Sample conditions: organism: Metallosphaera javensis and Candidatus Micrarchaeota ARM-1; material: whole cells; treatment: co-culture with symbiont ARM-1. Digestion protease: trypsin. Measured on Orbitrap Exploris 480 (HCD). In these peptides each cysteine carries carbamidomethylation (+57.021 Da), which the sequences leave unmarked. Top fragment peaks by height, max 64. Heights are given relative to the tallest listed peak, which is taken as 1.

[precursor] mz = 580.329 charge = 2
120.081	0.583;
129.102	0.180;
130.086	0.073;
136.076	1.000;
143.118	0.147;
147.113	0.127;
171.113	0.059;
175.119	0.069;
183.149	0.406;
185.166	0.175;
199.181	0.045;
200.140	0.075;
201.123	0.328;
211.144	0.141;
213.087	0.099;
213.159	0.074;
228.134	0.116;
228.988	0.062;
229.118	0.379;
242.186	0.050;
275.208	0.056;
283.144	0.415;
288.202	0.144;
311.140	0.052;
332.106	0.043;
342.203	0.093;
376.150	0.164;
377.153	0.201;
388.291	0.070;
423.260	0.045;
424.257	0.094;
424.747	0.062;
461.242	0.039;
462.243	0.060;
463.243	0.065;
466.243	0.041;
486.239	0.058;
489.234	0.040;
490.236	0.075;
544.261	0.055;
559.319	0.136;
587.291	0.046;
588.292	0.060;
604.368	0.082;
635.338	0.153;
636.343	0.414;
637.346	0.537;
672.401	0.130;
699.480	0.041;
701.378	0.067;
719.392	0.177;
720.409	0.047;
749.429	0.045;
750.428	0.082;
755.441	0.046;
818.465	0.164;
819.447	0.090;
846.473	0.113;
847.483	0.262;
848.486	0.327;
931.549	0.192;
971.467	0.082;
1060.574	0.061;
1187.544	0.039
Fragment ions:
mz,ion
143.118,a2+
171.113,b2+
175.119,y1+
200.140,a3+
228.134,b3+
288.202,y2+
424.257,b5-CH4SO+
559.319,y5+
672.401,y6+
755.441,y7-CH4SO+
819.447,y7+
Interpretation: GLGLM(ox)IGVDLR - highly likely, 90%
Modified residues: oxidation on M5
Bonds covered: 7 of 10
Measured neutral mass: 1158.643 Da
Stretches of unproven order: G1-L2, G7-D9